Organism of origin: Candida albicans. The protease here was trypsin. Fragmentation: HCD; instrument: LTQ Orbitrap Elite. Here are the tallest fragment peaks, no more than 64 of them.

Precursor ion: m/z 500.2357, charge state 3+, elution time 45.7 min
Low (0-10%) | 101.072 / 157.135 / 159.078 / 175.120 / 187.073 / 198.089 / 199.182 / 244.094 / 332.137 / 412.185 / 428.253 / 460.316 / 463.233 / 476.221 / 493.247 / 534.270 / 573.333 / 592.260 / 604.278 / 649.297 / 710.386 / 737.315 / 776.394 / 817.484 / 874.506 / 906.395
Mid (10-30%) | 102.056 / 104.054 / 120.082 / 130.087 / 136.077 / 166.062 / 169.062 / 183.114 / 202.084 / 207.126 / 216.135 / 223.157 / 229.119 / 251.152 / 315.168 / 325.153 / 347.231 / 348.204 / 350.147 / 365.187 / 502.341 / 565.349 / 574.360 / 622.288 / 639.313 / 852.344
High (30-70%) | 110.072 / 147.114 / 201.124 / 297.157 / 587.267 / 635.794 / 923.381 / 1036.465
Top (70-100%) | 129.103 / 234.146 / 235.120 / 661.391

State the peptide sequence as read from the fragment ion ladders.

Taking the precursor at m/z 500.2357 with its charge of 3+, we get a neutral mass of 1497.685 Da.

y series, read from the C-terminus, starting from water plus a proton (19.018):
y1 147.114: +128.096 = K
y2 234.146: +87.032 = S
y3 365.187: +131.041 = M
y4 493.247: +128.060 = Q
y5 622.288: +129.041 = E
y6 737.315: +115.027 = D
y7 852.344: +115.029 = D
y8 923.381: +71.037 = A
y9 1036.465: +113.084 = L/I
Gap from the last y ion to MH+: 462.23 = unidentified residues

b series from the N-terminal end, starting value H+ (1.007):
b2 229.119: +228.112 = a gap, perhaps D + L/I, or E + V, or M + P
b4 463.233: +234.114 = a gap, perhaps A + Y, or F + S, or H + P

Partial sequence: [228.112 Da][234.114 Da]LADDEQMSK. L stands for leucine or isoleucine, which have the same mass.

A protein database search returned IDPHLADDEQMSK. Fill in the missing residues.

The gap of 228.112 is ID, calculated 228.111.
The gap of 234.114 is PH, calculated 234.112.
Its calculated mass is 1497.677 Da, and the precursor gives 1497.685.

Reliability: 99%
What each peak is: 101.072 -> imm Q, 102.056 -> imm E, 104.054 -> imm M, 110.072 -> imm H, 129.103 -> y1-H2O, 130.087 -> y1-NH3, 147.114 -> y1, 201.124 -> a2, 216.135 -> y2-H2O, 229.119 -> b2, 234.146 -> y2, 348.204 -> internal-PHL, 350.147 -> internal-DPH, 365.187 -> y3, 463.233 -> b4, 476.221 -> y4-NH3, 493.247 -> y4, 534.270 -> internal-PHLAD, 587.267 -> y10++, 604.278 -> y5-H2O, 622.288 -> y5, 635.794 -> y11++, 649.297 -> internal-PHLADD, 737.315 -> y6, 852.344 -> y7, 923.381 -> y8, 1036.465 -> y9